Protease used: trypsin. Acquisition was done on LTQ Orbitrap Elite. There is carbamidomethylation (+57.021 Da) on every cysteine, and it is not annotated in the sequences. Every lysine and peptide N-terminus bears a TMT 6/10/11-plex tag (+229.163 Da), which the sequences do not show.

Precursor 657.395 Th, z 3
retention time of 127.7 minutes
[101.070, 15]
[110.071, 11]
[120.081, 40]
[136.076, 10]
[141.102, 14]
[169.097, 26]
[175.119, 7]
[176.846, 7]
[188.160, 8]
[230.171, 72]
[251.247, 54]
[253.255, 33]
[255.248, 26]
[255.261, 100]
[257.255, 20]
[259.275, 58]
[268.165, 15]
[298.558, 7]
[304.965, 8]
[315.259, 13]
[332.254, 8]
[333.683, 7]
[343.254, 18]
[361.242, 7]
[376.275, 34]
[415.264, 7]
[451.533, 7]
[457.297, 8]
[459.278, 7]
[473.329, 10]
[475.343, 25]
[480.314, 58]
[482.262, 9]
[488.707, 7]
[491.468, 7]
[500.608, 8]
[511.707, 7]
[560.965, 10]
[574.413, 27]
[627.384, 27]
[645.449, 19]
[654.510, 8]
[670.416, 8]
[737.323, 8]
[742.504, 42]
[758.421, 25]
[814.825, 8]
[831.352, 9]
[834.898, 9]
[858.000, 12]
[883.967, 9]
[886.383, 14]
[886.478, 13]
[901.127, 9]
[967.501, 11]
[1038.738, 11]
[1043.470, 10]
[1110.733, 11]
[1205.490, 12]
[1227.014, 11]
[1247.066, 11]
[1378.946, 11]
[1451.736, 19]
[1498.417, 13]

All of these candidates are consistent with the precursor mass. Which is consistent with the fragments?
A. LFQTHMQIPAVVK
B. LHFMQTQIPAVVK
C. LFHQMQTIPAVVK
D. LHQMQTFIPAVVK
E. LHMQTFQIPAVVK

B (LHFMQTQIPAVVK). b and y ions that find a matching peak: 6 for A, 10 for B, 8 for C, 7 for D and 7 for E.

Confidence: 99%
Identified fragments: 101.070 = immonium Q | 110.071 = immonium H | 120.081 = immonium F | 230.171 = cleaved tag | 268.165 = internal PAV | 315.259 = a1 | 343.254 = b1 | 376.275 = y1 | 475.343 = y2 | 480.314 = b2 | 574.413 = y3 | 627.384 = b3 | 645.449 = y4 | 742.504 = y5 | 758.421 = b4 | 886.478 = b5